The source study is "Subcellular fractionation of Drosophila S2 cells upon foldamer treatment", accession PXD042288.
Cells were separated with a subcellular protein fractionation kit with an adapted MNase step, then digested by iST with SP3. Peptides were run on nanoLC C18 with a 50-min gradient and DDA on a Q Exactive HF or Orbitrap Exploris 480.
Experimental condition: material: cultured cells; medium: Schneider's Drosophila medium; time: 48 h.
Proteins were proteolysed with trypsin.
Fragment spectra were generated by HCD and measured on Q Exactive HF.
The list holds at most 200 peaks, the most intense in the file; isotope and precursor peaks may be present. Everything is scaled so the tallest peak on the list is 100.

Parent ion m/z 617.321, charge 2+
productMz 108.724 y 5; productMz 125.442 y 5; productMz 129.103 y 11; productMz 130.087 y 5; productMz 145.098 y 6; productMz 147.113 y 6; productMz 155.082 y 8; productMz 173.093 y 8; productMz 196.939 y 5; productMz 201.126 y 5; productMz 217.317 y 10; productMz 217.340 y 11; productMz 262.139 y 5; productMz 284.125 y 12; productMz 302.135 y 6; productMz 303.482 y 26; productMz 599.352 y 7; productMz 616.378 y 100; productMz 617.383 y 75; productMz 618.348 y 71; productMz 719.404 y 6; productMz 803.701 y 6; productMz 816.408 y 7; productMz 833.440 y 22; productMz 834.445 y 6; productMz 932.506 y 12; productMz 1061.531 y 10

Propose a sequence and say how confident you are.
ATEVNTEDVKK
Probability: 99%
Close rivals: -

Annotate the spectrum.
| m/z | ion |
|---|---|
| 147.113 | y1 |
| 719.404 | y6 |
| 833.440 | y7 |
| 932.506 | y8 |
| 1061.531 | y9 |
| 173.093 | b2 |
| 302.135 | b3 |
| 129.103 | y1-H2O |
| 130.087 | y1-NH3 |
| 816.408 | y7-NH3 |
| 155.082 | b2-H2O |
| 284.125 | b3-H2O |
| 145.098 | a2 |
| 834.445 | y7 13C |